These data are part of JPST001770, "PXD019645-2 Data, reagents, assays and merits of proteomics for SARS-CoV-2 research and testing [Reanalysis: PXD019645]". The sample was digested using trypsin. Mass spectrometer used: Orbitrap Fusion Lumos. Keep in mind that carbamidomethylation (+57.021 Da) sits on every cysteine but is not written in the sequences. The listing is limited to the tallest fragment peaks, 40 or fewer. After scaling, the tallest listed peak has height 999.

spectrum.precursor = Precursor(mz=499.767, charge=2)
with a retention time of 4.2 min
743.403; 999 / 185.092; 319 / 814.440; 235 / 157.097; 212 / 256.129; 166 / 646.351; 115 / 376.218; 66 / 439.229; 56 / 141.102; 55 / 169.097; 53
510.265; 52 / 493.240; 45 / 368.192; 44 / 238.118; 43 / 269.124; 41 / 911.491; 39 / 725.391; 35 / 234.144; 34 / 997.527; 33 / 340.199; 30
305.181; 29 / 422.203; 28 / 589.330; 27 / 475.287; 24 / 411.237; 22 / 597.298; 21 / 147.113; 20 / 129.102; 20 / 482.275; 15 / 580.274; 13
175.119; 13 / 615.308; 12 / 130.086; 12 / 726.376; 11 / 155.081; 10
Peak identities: y1 = 147.113, y2 = 234.144, y3 = 305.181, y4 = 376.218, y5 = 475.287, y6 = 589.330, y7 = 646.351, y8 = 743.403, y9 = 814.440, y10 = 911.491, b2 = 185.092, b3 = 256.129, y1-H2O = 129.102, y1-NH3 = 130.086, y8-H2O = 725.391, y8-NH3 = 726.376, b3-H2O = 238.118, a2 = 157.097, internal-PA-CO = 141.102, internal-PG = 155.081, internal-PA = 169.097, internal-PGN = 269.124, internal-PGNV = 368.192, internal-PGNVA = 439.229, internal-PGNVAA = 510.265
Best hit: SPAPGNVAASK [99%]
Elemental formula: C42H71N13O15
Calculated monoisotopic mass: 997.5193 Da
Bonds covered: 10 of 10
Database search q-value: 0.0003
Order taken from the database: none